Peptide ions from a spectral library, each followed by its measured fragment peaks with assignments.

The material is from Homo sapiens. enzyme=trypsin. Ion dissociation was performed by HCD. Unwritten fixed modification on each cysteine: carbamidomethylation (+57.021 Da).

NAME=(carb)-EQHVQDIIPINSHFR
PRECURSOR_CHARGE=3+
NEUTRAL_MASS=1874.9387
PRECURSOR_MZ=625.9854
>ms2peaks
#1 183.149 12 int(IP-28)
#2 189.153 4
#3 190.082 4
#4 211.144 5 int(IP)
#5 288.222 7
#6 337.150 6
#7 339.202 7
#8 369.173 3
#9 390.665 4 b6^2+
#10 435.732 34 y7^2+
#11 438.172 8 b3
#12 440.212 6
#13 494.218 5
#14 512.226 7
#15 537.240 13 b4
#16 546.274 5 y4
#17 604.872 4
#18 606.360 7
#19 609.320 4
#20 611.860 15
#21 612.876 21
#22 660.319 26 y5
#23 665.297 7 b5
#24 687.328 16
#25 700.440 5
#26 772.417 4
#27 773.404 11 y6
#28 780.325 54 b6
#29 800.409 13
#30 810.417 5
#31 838.463 4
#32 853.429 6 y7-17
#33 865.409 6 a7
#34 870.455 100 y7
#35 893.408 41 b7
#36 913.498 4
#37 923.502 4
#38 1006.494 11 b8
#39 1042.622 4
#40 1100.553 4
$$$$
Probability correct: 0.99

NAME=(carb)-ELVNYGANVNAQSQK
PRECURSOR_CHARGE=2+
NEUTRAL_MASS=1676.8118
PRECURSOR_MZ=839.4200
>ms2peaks
#1 120.081 11
#2 129.103 11 y1-18
#3 130.050 13
#4 136.076 9 Imm-Y
#5 145.061 12 a1
#6 147.077 27
#7 147.113 11 y1
#8 173.056 98 b1
#9 185.165 10 int(LV-28)
#10 213.160 8 int(LV)
#11 214.119 11 int(VN)
#12 216.099 8 int(QS)
#13 217.082 10
#14 234.109 27
#15 244.166 8
#16 250.119 11
#17 258.145 17 a2
#18 286.140 100 b2
#19 327.202 13 int(LVN)
#20 330.141 10
#21 331.125 8
#22 362.204 20 y3
#23 385.209 21 b3
#24 445.182 10
#25 473.238 8 y4-17
#26 490.263 15 y4
#27 561.301 16 y5
#28 592.254 12
#29 662.315 8 b5
#30 675.344 25 y6
#31 797.393 11
#32 888.453 13 y8
#33 959.488 10 y9
#34 1016.512 29 y10
#35 1087.348 12
#36 1105.356 13
#37 1179.581 11 y11
#38 1200.435 13
#39 1218.437 9
#40 1293.621 12 y12
$$$$
Probability correct: 0.90

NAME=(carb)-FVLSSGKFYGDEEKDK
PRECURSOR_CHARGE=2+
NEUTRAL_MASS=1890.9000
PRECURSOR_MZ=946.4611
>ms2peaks
#1 130.086 5 y1-17
#2 136.076 11 Imm-Y
#3 147.113 12 y1
#4 163.087 45 a1
#5 175.119 10
#6 185.165 4
#7 186.124 10 int(GK)
#8 191.082 100 b1
#9 201.123 8 int(LS)
#10 219.149 13
#11 226.119 4
#12 240.135 9
#13 244.130 5 y2-18
#14 247.145 14
#15 262.137 19 y2
#16 278.114 10
#17 290.150 85 b2
#18 390.235 12 y3
#19 403.237 20 b3
#20 519.280 5 y4
#21 648.323 11 y5
#22 801.882 5 y14^2+
#23 820.366 21 y7
#24 842.379 4
#25 924.950 4
#26 925.464 11
#27 948.491 13
#28 966.408 4 y8-17
#29 983.435 22 y8
#30 984.425 14
#31 1130.501 20 y9
#32 1258.598 4 y10
#33 1315.629 8 y11
#34 1316.630 11 y11 M+1
#35 1402.648 12 y12
#36 1404.643 4
#37 1489.683 18 y13
#38 1490.687 26 y13 M+1
#39 1602.743 4 y14
#40 1603.771 10
$$$$
Probability correct: 0.99

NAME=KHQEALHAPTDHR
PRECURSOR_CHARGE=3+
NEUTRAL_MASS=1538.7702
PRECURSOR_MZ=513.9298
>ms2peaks
#1 110.072 40 Imm-H
#2 129.102 26
#3 143.118 30
#4 171.113 25
#5 175.119 15 y1
#6 231.124 16
#7 242.150 10
#8 244.166 13
#9 266.161 8 b2
#10 312.178 100 y2
#11 313.157 16 y5^2+
#12 314.134 9 int(PTD)
#13 358.677 18
#14 384.213 9
#15 394.193 8
#16 400.215 9
#17 400.269 7
#18 408.727 17
#19 414.211 8 b7-17^2+
#20 422.725 39 b7^2+
#21 428.244 33
#22 444.245 11
#23 458.244 19 b8^2+
#24 471.232 23 y12^3+
#25 504.783 11
#26 528.330 11
#27 550.759 12
#28 579.287 10
#29 614.805 15 b11^2+
#30 625.305 77 y5
#31 629.299 9 y11-17^2+
#32 637.815 9 y11^2+
#33 656.385 22
#34 696.343 25 y6
#35 706.344 20 y12^2+
#36 707.381 15 b6
#37 782.423 8
#38 784.440 17
#39 833.402 8 y7
#40 855.479 21
$$$$
Probability correct: 0.99